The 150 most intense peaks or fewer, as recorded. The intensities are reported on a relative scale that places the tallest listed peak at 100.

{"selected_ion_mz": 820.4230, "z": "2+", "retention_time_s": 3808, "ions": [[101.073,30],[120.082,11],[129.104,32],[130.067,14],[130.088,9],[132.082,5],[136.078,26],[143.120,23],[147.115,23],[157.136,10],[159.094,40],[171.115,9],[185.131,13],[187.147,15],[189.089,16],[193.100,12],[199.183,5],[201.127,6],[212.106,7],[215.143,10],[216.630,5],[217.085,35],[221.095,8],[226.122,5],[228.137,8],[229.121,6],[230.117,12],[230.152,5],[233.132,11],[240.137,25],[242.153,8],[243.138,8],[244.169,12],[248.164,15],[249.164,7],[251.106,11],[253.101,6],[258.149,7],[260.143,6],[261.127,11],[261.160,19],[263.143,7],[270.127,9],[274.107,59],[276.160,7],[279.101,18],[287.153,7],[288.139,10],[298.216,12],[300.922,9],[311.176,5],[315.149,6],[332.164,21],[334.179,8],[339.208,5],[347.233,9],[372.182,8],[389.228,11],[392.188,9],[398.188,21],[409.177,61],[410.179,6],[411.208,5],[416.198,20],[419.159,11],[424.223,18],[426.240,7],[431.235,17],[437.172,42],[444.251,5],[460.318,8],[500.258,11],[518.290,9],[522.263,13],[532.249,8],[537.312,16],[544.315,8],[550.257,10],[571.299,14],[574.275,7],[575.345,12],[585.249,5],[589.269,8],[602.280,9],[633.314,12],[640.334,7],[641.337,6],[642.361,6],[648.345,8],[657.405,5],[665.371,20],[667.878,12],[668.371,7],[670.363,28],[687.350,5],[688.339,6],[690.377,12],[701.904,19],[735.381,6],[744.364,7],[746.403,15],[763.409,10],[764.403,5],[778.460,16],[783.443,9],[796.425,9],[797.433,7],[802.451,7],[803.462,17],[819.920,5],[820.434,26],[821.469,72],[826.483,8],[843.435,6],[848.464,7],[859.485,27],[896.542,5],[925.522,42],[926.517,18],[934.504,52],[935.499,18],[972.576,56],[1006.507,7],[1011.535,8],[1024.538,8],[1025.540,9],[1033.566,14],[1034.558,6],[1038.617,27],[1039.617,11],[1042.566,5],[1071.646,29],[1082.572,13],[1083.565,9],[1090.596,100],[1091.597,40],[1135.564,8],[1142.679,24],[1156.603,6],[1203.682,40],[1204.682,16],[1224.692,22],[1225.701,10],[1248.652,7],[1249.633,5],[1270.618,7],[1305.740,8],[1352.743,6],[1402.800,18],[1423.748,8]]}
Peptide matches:
1) SEGYIGVMIDDLVTK (confidence 90%)
Chemical formula: C72H118N16O25S
Theoretical neutral mass: 1638.8175 Da
Precursor error: +8.5 ppm
Bonds covered: 13 of 14
Protein: tRNA uridine 5-carboxymethylaminomethyl modification enzyme MnmG (trmF, A0A1D2KGJ1)
Taxon: Brochothrix thermosphacta
Observed mass: 1638.831 Da
Ion assignments: 129.104 y1-H2O, 130.088 y1-NH3, 136.078 Y immonium, 147.115 y1, 189.089 a2, 217.085 b2, 230.152 y2-H2O, 248.164 y2, 274.107 b3, 334.179 int GYI, 347.233 y3, 409.177 a4, 410.179 a4 13C, 419.159 b4-H2O, 437.172 b4, 460.318 y4, 522.263 a5, 532.249 b5-H2O, 550.257 b5, 575.345 y5, 589.269 b6-H2O, 688.339 b7-H2O, 690.377 y6, 803.462 y7, 934.504 y8, 935.499 y8 13C, 1033.566 y9, 1090.596 y10, 1091.597 y10 13C, 1203.682 y11, 1204.682 y11 13C
Apparently also in the isolation window: WTQWIFIQLYNK, 2+, precursor 820.45. Ions: 261.160 y2, 288.139 b2, 416.198 b3, 424.223 y3, 537.312 y4, 602.280 b4, 665.371 y5, 778.460 y6, 925.522 y7, 1038.617 y8, 1224.692 y9

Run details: Recorded for this sample: material: bacterial cells; medium: meat simulation medium; time: exponential growth phase. The digesting enzyme was trypsin. Spectra were recorded on Q Exactive HF-X using HCD fragmentation.